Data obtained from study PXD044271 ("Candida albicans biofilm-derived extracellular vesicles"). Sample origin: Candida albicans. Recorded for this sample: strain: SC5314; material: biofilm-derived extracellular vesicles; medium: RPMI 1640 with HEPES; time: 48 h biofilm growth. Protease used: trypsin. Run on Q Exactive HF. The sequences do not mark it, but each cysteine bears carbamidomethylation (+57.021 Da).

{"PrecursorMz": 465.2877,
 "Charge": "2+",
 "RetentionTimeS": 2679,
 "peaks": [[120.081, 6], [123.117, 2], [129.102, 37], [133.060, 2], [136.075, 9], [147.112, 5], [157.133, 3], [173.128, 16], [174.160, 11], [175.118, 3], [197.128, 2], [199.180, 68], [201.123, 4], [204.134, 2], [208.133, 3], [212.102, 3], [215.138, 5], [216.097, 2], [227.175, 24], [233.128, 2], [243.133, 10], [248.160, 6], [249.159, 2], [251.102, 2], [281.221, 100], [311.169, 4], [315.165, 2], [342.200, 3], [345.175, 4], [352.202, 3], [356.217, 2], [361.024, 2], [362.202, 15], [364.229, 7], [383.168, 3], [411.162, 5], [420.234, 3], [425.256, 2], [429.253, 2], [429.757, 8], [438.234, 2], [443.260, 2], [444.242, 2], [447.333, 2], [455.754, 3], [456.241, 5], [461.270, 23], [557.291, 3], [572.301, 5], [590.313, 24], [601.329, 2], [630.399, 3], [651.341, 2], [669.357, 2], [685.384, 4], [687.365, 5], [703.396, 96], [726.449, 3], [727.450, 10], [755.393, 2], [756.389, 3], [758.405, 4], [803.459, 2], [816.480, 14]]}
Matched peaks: y6 = 703.396, a2 = 199.180, y1-H2O = 129.102, y5 = 590.313, b2 = 227.175, y4 = 461.270, y3 = 362.202, y7 = 816.480, internal-IE = 243.133, y2 = 248.160, internal-IE-CO = 215.138, y1 = 147.112, internal-IEVN = 456.241, y5-H2O = 572.301, y6-H2O = 685.384, y3-NH3 = 345.175, internal-IEV = 342.200, y6++ = 352.202, internal-VNT = 315.165, internal-NT = 216.097, internal-IIE = 356.217, y4-NH3 = 444.242, y4-H2O = 443.260
Best hit: IIIEVNTK
How sure: almost certain, 99%
Theoretical neutral mass: 928.5593 Da
Precursor error: +1.6 ppm
Intensity explained: 58%
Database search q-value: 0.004
From protein: Acetyl-CoA hydrolase (ACH1, P83773)
Organism: Candida albicans
Precursor neutral mass: 928.561 Da
Stretches of unproven order: none